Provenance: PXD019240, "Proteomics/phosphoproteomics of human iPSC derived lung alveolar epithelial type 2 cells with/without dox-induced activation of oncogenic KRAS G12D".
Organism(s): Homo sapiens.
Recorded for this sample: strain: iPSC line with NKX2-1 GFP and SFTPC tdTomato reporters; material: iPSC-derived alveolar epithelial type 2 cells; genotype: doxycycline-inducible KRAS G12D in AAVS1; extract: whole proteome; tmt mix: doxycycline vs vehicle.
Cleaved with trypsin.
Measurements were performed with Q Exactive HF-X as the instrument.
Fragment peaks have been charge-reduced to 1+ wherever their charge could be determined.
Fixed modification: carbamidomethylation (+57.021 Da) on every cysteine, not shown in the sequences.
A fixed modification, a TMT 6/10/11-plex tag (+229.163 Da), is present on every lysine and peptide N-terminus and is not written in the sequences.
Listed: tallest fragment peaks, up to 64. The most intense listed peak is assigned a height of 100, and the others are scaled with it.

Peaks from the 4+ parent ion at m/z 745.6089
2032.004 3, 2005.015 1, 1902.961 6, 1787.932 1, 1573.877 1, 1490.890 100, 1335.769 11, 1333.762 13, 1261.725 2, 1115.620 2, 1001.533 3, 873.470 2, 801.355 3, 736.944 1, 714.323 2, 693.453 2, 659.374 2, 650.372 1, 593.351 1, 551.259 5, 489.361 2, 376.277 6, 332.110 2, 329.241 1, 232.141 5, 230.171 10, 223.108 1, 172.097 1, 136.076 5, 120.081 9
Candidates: {"VGWSVDFSRPQLGEDEFSYGFDGR": "fairly confident"}
Elemental formula: C132[13C]4H192N33[15N]O42 | Theoretical neutral mass: 2978.4038 Da | Precursor error: +0.9 ppm | Cleavages seen: 10 of 23 | Protein's organism: Homo sapiens | Precursor neutral mass: 2978.406 Da | Residues whose order the peaks leave open: G2-S4, V5-D6, F7-E14, G20-D22, G23-R24
Fragment ions: {"120.08": "Imm-F", "136.08": "Imm-Y", "230.17": "cleaved tag", "232.14": "y2", "329.24": "b1", "551.26": "y5", "659.37": "b4", "714.32": "y6", "801.36": "y7", "873.47": "b6", "1787.93": "b14", "1902.96": "b15", "2032.00": "b16"}